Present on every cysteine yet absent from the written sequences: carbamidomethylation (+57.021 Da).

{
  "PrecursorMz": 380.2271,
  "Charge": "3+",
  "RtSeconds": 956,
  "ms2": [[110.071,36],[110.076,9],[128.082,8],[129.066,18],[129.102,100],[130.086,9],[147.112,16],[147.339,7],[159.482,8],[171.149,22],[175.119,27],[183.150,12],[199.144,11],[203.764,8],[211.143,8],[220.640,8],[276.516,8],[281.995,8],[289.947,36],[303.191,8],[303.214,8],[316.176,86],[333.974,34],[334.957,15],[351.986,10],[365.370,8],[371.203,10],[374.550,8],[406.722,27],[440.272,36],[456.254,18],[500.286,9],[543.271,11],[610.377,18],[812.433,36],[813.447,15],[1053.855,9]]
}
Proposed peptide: KVVSDAVHKR (0.99)
Chemical formula: C49H87N17O14
Monoisotopic mass: 1137.6618 Da
Precursor error: -2.1 ppm
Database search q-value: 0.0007
Precursor neutral mass: 1137.659 Da
What each peak is: 175.119 = y1; 303.214 = y2; 440.272 = y3; 220.640 = y3++; 610.377 = y5; 812.433 = y7; 406.722 = y7++; 456.254 = y8++; 211.143 = b2-NH3; 374.550 = prec-NH3+++; 110.071 = Imm-H

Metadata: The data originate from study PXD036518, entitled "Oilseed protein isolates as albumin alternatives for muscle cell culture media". enzyme=trypsin. Fragmentation: HCD; instrument: Orbitrap Exploris 480.